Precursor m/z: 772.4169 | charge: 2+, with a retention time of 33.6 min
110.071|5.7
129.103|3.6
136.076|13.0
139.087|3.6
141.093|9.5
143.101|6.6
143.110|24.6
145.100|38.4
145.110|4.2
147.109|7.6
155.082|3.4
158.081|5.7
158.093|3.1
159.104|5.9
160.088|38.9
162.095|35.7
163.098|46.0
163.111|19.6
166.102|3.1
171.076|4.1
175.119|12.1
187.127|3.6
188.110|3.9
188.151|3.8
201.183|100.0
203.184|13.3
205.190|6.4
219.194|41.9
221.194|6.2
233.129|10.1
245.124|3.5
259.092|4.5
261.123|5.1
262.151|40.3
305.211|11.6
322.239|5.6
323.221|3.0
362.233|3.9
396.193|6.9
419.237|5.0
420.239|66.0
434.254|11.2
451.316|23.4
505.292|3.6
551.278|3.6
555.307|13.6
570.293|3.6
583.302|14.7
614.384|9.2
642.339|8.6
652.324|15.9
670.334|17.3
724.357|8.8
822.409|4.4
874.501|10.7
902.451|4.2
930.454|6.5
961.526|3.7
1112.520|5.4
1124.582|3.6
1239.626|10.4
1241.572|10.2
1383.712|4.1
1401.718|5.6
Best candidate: [+304.2054]-DYSPYYK[+304.2054] (0.99)
Modifications: an iTRAQ 8-plex tag on the N-terminus and an iTRAQ 8-plex tag on K7
Molecular formula: C59[13C]14H106N14[15N]2O20
Theoretical neutral mass: 1542.8180 Da
Bonds covered: 5 of 6
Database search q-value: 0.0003
Fragment matches:
110.071|5.7 <unknown>
129.103|3.6 <unknown>
136.076|13.0 <immonium Y>
139.087|3.6 <unknown>
141.093|9.5 <unknown>
143.101|6.6 <unknown>
143.110|24.6 <unknown>
145.100|38.4 <unknown>
145.110|4.2 <unknown>
147.109|7.6 <unknown>
155.082|3.4 <unknown>
158.081|5.7 <unknown>
158.093|3.1 <unknown>
159.104|5.9 <unknown>
160.088|38.9 <unknown>
162.095|35.7 <unknown>
163.098|46.0 <unknown>
163.111|19.6 <unknown>
166.102|3.1 <unknown>
171.076|4.1 <unknown>
175.119|12.1 <unknown>
187.127|3.6 <unknown>
188.110|3.9 <unknown>
188.151|3.8 <unknown>
201.183|100.0 <unknown>
203.184|13.3 <unknown>
205.190|6.4 <unknown>
219.194|41.9 <unknown>
221.194|6.2 <unknown>
233.129|10.1 <unknown>
245.124|3.5 <unknown>
259.092|4.5 <unknown>
261.123|5.1 <unknown>
262.151|40.3 <unknown>
305.211|11.6 <tag ion>
322.239|5.6 <unknown>
323.221|3.0 <unknown>
362.233|3.9 <unknown>
396.193|6.9 <unknown>
419.237|5.0 <unknown>
420.239|66.0 <b1>
434.254|11.2 <unknown>
451.316|23.4 <y1>
505.292|3.6 <unknown>
551.278|3.6 <unknown>
555.307|13.6 <a2>
570.293|3.6 <unknown>
583.302|14.7 <b2>
614.384|9.2 <y2>
642.339|8.6 <a3>
652.324|15.9 <b3-H2O>
670.334|17.3 <b3>
724.357|8.8 <unknown>
822.409|4.4 <unknown>
874.501|10.7 <y4>
902.451|4.2 <a5>
930.454|6.5 <b5>
961.526|3.7 <y5>
1112.520|5.4 <unknown>
1124.582|3.6 <y6>
1239.626|10.4 <unknown>
1241.572|10.2 <unknown>
1383.712|4.1 <unknown>
1401.718|5.6 <unknown>

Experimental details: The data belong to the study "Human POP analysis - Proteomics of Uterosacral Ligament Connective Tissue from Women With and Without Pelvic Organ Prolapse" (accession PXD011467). The sample under study is from Homo sapiens. The study looks for proteins that differ in uterosacral ligament connective tissue between women with pelvic organ prolapse and control women. Tissue from four prolapse patients and four controls was labelled with iTRAQ, and the labelled samples were pooled and analysed together; candidates were checked by western blot. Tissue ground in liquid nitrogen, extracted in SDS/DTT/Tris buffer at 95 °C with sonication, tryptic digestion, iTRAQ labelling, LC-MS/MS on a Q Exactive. Peptides were generated by digestion with trypsin. For these measurements the instrument was Q Exactive.